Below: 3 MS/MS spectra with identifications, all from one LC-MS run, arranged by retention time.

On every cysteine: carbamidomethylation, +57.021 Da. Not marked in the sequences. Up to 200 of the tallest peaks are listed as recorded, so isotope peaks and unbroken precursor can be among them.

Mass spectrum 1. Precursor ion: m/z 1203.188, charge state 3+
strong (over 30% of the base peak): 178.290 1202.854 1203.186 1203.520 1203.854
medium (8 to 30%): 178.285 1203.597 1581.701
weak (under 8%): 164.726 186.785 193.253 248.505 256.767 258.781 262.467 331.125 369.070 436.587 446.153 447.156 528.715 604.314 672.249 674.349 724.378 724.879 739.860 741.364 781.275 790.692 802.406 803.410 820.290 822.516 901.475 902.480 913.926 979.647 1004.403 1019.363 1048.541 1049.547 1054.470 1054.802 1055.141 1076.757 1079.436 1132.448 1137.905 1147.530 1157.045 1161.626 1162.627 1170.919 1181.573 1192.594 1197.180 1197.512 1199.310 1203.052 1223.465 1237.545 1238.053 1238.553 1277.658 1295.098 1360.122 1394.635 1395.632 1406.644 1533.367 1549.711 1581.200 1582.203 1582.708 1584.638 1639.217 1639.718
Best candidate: SGADDPEM[Oxidation]AEIAEECKQ[Deamidated]ECYDLFVQAAQQEK via the M+1 peak
Conf.: high
Modified residues: oxidation on M8 and deamidation on Q17 | Intensity explained: 72% | Protein: Ribonucleoside-diphosphate reductase 1 subunit beta (nrdB, P69925) | Location: 255-285 | Precursor neutral mass: 3606.542 Da (M+1 peak)
Matched peaks: 1203.520 (precursor 3+ 2nd isotope), 1203.186 (precursor 3+ isotope), 1202.854 (precursor 3+), 1203.854 (precursor 3+ 3rd isotope), 1581.701 (y26 2+ isotope), 1238.053 (y20 2+), 1582.203 (y26 2+ 2nd isotope), 1581.200 (y26 2+), 1394.635 (y23 2+), 1238.553 (y20 2+ isotope), 802.406 (y7), 446.153 (b5), 1197.180 (precursor-NH3 3+), 1048.541 (y9), 674.349 (y6), 901.475 (y8), 1049.547 (y9 isotope), 1019.363 (b10), 1161.626 (y10), 902.480 (y8 isotope), 1004.403 (b18 2+), 1197.512 (precursor-NH3 3+ isotope), 1132.448 (b11), 447.156 (b5 isotope), 1582.708 (y26 2+ 3rd isotope), 331.125 (b4), 803.410 (y7 isotope), 1223.465 (b21 2+), 1162.627 (y10 isotope), 672.249 (b7)

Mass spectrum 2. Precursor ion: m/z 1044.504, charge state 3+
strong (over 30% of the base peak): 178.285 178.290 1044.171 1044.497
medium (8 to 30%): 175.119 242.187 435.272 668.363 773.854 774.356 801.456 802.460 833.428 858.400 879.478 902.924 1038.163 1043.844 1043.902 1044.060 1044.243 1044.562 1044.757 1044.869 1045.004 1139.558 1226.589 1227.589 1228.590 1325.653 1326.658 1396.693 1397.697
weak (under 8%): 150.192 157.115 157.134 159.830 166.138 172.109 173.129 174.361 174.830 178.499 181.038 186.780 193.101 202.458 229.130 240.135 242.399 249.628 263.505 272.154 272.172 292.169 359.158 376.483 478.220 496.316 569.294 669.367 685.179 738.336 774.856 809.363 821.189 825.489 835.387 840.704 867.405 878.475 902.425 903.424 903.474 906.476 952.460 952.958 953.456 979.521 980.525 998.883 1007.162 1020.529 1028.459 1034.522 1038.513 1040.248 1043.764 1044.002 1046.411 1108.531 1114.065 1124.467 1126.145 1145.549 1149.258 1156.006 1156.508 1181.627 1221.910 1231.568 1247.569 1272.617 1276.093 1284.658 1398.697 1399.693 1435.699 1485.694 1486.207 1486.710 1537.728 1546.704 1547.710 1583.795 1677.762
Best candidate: VGDSPLVGAGCYANNASVAVSCTGTGEVFIR via the M+3 peak
Conf.: high
Modified residues: only the fixed ones | Intensity explained: 21% | Protein: Isoaspartyl peptidase (iaaA, P37595) | Location: 208-238 | Precursor neutral mass: 3130.490 Da (M+3 peak)
Matched peaks: 1226.589 (y11), 1227.589 (y11 isotope), 175.119 (y1), 1326.658 (y12 isotope), 668.363 (b7), 435.272 (y3), 1325.653 (y12), 1228.590 (y11 2nd isotope), 879.478 (y8 isotope), 1397.697 (y13 isotope), 1396.693 (y13), 1139.558 (y10), 1398.697 (y13 2nd isotope), 878.475 (y8), 669.367 (b7 isotope), 1546.704 (b16), 569.294 (b6), 1247.569 (b13), 1399.693 (y13 3rd isotope), 980.525 (y9 isotope), 979.521 (y9), 1547.710 (b16 isotope), 359.158 (b4)

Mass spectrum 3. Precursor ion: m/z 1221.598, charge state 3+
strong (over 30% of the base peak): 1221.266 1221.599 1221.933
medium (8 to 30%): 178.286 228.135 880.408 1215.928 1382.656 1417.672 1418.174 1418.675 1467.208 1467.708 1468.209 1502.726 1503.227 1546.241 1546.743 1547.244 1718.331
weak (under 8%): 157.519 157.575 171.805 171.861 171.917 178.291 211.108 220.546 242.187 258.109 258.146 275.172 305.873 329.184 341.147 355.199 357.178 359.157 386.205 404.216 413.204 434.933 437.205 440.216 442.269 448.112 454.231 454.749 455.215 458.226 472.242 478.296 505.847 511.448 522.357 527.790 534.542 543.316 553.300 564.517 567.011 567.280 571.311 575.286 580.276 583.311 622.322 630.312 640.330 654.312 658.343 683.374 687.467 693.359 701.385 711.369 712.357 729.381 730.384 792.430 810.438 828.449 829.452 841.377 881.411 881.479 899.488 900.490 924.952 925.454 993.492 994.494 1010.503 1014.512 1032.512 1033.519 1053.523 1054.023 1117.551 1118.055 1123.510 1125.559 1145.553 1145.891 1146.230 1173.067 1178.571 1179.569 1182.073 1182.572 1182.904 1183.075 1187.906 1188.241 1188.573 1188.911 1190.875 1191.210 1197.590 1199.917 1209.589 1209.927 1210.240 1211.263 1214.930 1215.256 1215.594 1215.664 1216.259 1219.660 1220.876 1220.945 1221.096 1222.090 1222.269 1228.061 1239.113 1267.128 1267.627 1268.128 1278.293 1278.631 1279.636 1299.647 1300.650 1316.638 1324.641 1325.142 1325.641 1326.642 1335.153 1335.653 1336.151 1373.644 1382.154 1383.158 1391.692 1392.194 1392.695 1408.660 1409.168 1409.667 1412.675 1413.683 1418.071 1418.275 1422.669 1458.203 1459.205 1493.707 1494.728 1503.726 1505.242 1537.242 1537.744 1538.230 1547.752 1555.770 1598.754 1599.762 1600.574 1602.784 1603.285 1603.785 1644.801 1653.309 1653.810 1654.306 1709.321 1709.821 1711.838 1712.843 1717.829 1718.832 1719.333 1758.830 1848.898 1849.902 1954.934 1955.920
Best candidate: VQETLSAVADDGIEQSGLHIWSFGQLPESYEQK via the M+1 peak
Conf.: very high
Modified residues: none | Intensity explained: 90% | Protein: ATP-dependent RNA helicase HrpA (hrpA, P43329) | Location: 1000-1032 | Precursor neutral mass: 3661.772 Da (M+1 peak)
Matched peaks: 1221.599 (precursor 3+ isotope), 1221.933 (precursor 3+ 2nd isotope), 1221.266 (precursor 3+), 1418.174 (y25 2+ isotope), 1546.743 (y28 2+ isotope), 1417.672 (y25 2+), 1467.708 (y26 2+ isotope), 1546.241 (y28 2+), 1547.244 (y28 2+ 2nd isotope), 1418.675 (y25 2+ 2nd isotope), 880.408 (y7), 1467.208 (y26 2+), 1382.656 (y24 2+ isotope), 1718.331 (y31 2+ isotope), 228.135 (b2), 1503.227 (y27 2+ isotope), 1468.209 (y26 2+ 2nd isotope), 1502.726 (y27 2+), 1215.928 (precursor-H2O 3+ 2nd isotope), 1653.810 (y30 2+ isotope), 1382.154 (y24 2+), 1718.832 (y31 2+ 2nd isotope), 1603.285 (y29 2+ isotope), 1215.594 (precursor-H2O 3+ isotope), 1717.829 (y31 2+), 1503.726 (y27 2+ 2nd isotope), 1325.142 (y23 2+ isotope), 1383.158 (y24 2+ 2nd isotope), 1267.627 (y22 2+ isotope), 1324.641 (y23 2+), 1267.128 (y22 2+), 1182.572 (y20 2+ isotope), 881.411 (y7 isotope), 1391.692 (b26 2+), 1654.306 (y30 2+ 2nd isotope), 571.311 (b5), 1392.194 (b26 2+ isotope), 458.226 (b4), 1325.641 (y23 2+ 2nd isotope), 993.492 (y8), 1653.309 (y30 2+), 1178.571 (y10), 1603.785 (y29 2+ 2nd isotope), 1182.073 (y20 2+), 1222.269 (precursor 3+ 3rd isotope), 828.449 (b8), 1602.784 (y29 2+), 1598.754 (y13), 1215.256 (precursor-H2O 3+), 729.381 (b7), 357.178 (b3), 1412.675 (y12), 553.300 (b5-H2O), 1268.128 (y22 2+ 2nd isotope), 654.312 (y5), 1709.321 (y31-NH3 2+), 1335.653 (b25 2+ isotope), 440.216 (b4-H2O), 810.438 (b8-H2O), 1599.762 (y13 isotope), 1216.259 (precursor-H2O 3+ 3rd isotope), 1409.168 (y25-NH3 2+), 711.369 (b7-H2O), 258.109 (int(QE)), 1188.911 (y32 3+ 2nd isotope), 1392.695 (b26 2+ 2nd isotope), 1409.667 (y25-NH3 2+ isotope), 211.108 (b2-NH3), 1537.744 (y28-H2O 2+ isotope), 1413.683 (y12 isotope), 899.488 (b9), 543.316 (a5), 1537.242 (y28-H2O 2+), 341.147 (int(QET-H2O)), 1183.075 (y20 2+ 2nd isotope), 994.494 (y8 isotope), 472.242 (int(QETL)), 1335.153 (b25 2+), 658.343 (b6), 1711.838 (y14), 1118.055 (y19 2+ isotope), 1054.023 (y18 2+ isotope), 1053.523 (y18 2+), 1145.891 (y31 3+ isotope), 1849.902 (y15 isotope), 1014.512 (b10), 1848.898 (y15), 1299.647 (b13), 1709.821 (y31-NH3 2+ isotope), 359.157 (int(QET)), 1188.241 (y32 3+), 567.280 (y4), 1719.333 (y31 2+ 3rd isotope), 1408.660 (y25-H2O 2+), 1712.843 (y14 isotope), 1458.203 (y26-H2O 2+), 730.384 (b7 isotope), 1179.569 (y10 isotope), 900.490 (b9 isotope), 1373.644 (y24-NH3 2+), 1493.707 (y27-H2O 2+), 829.452 (b8 isotope), 258.146 (y2-NH3), 1146.230 (y31 3+ 2nd isotope), 881.479 (b9-H2O), 275.172 (y2), 924.952 (y15 2+), 386.205 (y3-H2O), 640.330 (b6-H2O), 925.454 (y15 2+ isotope), 1173.067 (y20-H2O 2+), 1547.752 (y28 2+ 3rd isotope), 1336.151 (b25 2+ 2nd isotope), 1644.801 (y30-NH3 2+), 1300.650 (b13 isotope), 1188.573 (y32 3+ isotope), 329.184 (a3), 1125.559 (b21 2+), 1117.551 (y19 2+), 701.385 (a7), 712.357 (b7-NH3), 1032.512 (b20 2+), 1145.553 (y31 3+), 404.216 (y3)

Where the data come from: Organism(s): Escherichia coli. Sample details: fraction: peptide SEC fraction 6. The peptides result from digestion with trypsin. Measured on Orbitrap Fusion Lumos (HCD).